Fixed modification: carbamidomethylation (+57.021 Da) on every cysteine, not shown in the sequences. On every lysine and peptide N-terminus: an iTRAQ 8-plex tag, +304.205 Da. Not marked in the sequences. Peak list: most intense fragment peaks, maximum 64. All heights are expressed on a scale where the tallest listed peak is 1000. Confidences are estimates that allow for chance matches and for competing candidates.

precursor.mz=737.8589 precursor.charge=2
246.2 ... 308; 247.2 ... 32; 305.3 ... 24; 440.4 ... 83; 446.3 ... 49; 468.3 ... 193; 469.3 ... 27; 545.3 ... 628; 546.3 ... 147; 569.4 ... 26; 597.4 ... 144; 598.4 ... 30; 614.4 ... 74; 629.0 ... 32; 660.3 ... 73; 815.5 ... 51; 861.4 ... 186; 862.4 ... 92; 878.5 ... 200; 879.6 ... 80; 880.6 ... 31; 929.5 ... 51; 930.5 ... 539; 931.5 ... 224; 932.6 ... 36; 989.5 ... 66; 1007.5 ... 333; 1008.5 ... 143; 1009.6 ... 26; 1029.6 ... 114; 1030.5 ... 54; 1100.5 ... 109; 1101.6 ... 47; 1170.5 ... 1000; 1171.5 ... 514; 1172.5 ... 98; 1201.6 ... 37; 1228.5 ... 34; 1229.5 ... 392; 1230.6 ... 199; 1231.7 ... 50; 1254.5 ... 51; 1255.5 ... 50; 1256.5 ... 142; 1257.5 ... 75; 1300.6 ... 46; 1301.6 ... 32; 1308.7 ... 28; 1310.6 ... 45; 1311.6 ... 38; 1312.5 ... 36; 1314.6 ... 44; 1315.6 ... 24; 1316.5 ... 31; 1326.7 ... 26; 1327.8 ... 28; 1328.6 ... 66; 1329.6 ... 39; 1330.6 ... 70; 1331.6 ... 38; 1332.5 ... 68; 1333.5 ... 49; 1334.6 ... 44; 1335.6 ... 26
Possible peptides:
- YEW[Dioxidation]DVAEAR 0.90
Monoisotopic mass: 1473.7043 Da | Error: -0.7 ppm | Explained intensity: 61% | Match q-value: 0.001 | Measured neutral mass: 1473.703 Da | Stretches of unproven order: none
Peak labels:
246.2: y2
446.3: y4
545.3: y5
660.3: y6
878.5: y7
1007.5: y8
468.3: b1
597.4: b2
815.5: b3
930.5: b4
1029.6: b5
1100.5: b6
1229.5: b7
1300.6: b8
861.4: y7-17
989.5: y8-18
440.4: a1
569.4: a2
1201.6: a7
469.3: b1 iso1
546.3: y5 iso1
598.4: b2 iso1
862.4: y7-17 iso1
879.6: y7 iso1
931.5: b4 iso1
1008.5: y8 iso1
1030.5: b5 iso1
1101.6: b6 iso1
1230.6: b7 iso1
1301.6: b8 iso1

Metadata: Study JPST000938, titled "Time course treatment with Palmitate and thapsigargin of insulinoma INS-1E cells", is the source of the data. Organism: Rattus rattus. Conditions of this sample: material: INS-1E insulinoma cells; strain: INS-1E. Proteins were subjected to digestion with trypsin. Instrument: LTQ Orbitrap Velos (fragmentation by CID). Low-resolution MS/MS; allow 0.5 m/z on fragment masses.